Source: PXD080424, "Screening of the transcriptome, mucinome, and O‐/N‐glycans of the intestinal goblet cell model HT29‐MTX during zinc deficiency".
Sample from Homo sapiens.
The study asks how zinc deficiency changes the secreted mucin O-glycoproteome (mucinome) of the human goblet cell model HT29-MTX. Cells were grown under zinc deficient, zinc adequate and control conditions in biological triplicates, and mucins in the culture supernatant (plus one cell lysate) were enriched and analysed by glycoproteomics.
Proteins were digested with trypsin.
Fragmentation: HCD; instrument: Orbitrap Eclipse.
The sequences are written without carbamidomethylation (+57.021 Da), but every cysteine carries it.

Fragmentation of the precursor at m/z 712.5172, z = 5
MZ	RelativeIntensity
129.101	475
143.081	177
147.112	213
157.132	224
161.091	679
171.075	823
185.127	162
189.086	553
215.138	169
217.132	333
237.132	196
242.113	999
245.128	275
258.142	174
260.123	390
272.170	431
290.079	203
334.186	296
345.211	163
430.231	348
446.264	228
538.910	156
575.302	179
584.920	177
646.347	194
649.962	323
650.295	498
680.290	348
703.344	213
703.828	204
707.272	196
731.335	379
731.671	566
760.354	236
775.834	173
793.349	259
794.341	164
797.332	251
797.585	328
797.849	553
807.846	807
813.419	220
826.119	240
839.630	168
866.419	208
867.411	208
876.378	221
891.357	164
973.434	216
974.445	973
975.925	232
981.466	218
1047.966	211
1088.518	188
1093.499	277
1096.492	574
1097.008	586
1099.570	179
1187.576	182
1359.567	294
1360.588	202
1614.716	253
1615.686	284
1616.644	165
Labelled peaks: y1 +K (147.112) | y4 +GLE (446.264) | y5 +E (575.302) | y7 +TH (813.419) | y8 +C (973.434) | y11 +PEC (1359.567) | y11++ (680.290) | y14 +PGT (1614.716) | y14++ (807.846) | y14+++ (538.910) | y15++ +H (876.378) | y17++ +PV (974.445) | y17+++ (649.962) | y18++ +F (1047.966) | y19++ +P (1096.492) | y19+++ (731.335) | y20+++ +S (760.354) | b2 +TS (189.086) | b3 +A (260.123) | y1-H2O (129.101) | y2-H2O (258.142) | b2-H2O (171.075) | b3-H2O (242.113) | b15-H2O++ (797.332) | b15-NH3++ (797.849) | a2 (161.091) | internal-AL-CO (157.132) | internal-AL (185.127) | internal-PF-CO (217.132) | internal-VH (237.132) | internal-PF (245.128) | internal-CE (290.079) | internal-PVH (334.186) | y17+++ iso1 (650.295) | y19+++ iso1 (731.671)
Putative peptide: TSALSDKSCESNSPFPVHPGTPECCTHEGLEK
Conf.: probable
Modifications: only the fixed ones
Monoisotopic mass: 3557.5497 Da
Precursor error: -0.0 ppm
Taxon: Bos taurus
Order not shown by the fragments: T1-S2, L4-N12, P16-V17, P19-T21, P22-C24, T26-H27, G29-E31